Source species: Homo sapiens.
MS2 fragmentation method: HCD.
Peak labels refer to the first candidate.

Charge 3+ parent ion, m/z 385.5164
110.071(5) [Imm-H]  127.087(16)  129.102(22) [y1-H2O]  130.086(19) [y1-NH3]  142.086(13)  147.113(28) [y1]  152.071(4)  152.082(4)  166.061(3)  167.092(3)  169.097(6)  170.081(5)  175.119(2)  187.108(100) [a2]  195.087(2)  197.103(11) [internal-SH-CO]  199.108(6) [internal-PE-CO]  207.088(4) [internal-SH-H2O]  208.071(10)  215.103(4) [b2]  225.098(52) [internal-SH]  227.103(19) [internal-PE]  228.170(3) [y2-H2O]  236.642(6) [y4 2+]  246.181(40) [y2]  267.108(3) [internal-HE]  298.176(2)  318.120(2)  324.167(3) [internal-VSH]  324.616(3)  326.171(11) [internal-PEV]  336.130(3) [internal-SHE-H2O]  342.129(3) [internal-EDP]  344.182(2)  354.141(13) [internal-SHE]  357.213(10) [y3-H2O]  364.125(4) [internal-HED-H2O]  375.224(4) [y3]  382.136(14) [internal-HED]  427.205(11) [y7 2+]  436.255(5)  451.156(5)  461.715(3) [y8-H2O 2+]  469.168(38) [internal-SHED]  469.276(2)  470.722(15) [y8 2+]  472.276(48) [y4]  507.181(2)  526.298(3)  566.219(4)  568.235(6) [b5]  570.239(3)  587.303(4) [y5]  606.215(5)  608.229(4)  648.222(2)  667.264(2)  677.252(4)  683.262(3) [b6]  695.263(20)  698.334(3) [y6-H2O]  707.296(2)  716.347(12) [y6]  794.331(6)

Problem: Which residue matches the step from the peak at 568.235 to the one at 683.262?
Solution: The gap amounts to 115.027; the matching residue is aspartate (D) at residue mass 115.027.

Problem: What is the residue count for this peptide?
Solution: It contains 10 residues.

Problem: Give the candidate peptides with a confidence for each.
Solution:
* DVSHEDPEVK - 99%

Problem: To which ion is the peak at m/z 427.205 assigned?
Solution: m/z 427.205, ion y7 2+, the last 7 residues (HEDPEVK), charge 2+.

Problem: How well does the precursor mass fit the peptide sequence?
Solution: The calculated m/z comes out at 385.5157, for an error of +1.9 ppm.

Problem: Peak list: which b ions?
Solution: b2, b5 and b6.